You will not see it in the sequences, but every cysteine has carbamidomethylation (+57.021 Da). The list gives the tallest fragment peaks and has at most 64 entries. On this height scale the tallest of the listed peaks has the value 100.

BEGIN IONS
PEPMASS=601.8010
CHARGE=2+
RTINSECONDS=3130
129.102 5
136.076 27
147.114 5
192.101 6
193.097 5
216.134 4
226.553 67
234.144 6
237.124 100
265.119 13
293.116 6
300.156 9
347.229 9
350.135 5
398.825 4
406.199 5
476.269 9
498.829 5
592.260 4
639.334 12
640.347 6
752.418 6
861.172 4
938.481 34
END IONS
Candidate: TYGEIYELSK
How sure: very high, 99%
PTMs: none | Chemical formula: C55H83N11O19 | Calculated mass: 1201.5867 Da | Precursor error: +0.6 ppm | Explained intensity: 70% | Backbone bonds with an ion: 7 of 9 | Observed mass: 1201.587 Da
Matched peaks:
129.102,y1-H2O
136.076,immonium Y
147.114,y1
216.134,y2-H2O
234.144,y2
237.124,a2
265.119,b2
300.156,int. GEI
347.229,y3
350.135,int. YGE
406.199,int. EIY
476.269,y4
639.334,y5
752.418,y6
938.481,y8

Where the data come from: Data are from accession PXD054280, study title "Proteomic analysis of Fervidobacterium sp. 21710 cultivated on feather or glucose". Experimental condition: organism: Fervidobacterium sp; strain: DSM 21710; genome: CP126500. The digestion used trypsin. Instrument = Orbitrap Exploris 480.